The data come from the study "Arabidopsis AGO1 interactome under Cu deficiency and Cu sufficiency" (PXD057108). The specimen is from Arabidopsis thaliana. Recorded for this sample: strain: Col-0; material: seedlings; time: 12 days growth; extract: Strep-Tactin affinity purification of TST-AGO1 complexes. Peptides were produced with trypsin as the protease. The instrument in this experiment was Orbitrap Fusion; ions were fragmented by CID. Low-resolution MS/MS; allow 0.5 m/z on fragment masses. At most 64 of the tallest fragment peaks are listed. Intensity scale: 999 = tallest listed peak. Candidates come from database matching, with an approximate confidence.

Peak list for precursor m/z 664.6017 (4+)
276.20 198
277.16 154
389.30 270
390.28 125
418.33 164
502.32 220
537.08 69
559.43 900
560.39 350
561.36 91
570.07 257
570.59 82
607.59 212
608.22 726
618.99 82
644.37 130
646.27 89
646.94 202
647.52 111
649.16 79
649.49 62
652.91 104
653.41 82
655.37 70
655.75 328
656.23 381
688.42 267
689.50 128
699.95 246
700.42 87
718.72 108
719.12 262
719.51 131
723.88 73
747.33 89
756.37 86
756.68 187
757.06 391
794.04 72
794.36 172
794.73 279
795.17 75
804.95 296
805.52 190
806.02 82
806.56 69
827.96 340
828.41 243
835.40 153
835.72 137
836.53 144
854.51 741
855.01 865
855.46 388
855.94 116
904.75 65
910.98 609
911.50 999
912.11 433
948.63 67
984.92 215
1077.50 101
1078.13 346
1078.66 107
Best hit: KAEEIFGGDNRDLYVIFEGLITR
Estimated confidence: near certain
Close rivals: none found
Formula: C120H187N31O37; Calculated mass: 2654.3704 Da; Intensity explained: 40%; Cleavages seen: 10 of 22; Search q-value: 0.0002; Precursor neutral mass: 2654.378 Da; Residues whose order the peaks leave open: K1-F6, G7-Y14
Assigned peaks:
- 276.20: y2+
- 389.30: y3+
- 502.32: y4+
- 559.43: y5+
- 688.42: y6+
- 835.40: y7+
- 418.33: y7++
- 948.63: y8+
- 646.94: y17+++
- 804.95: b14++
- 537.08: b14+++
- 854.51: b15++
- 910.98: b16++
- 984.92: b17++
- 699.95: b18+++
- 1077.50: b19++
- 756.68: b20+++
- 794.36: b21+++
- 827.96: b22+++
- 700.42: b6-H2O+
- 560.39: y5+ iso1
- 689.50: y6+ iso1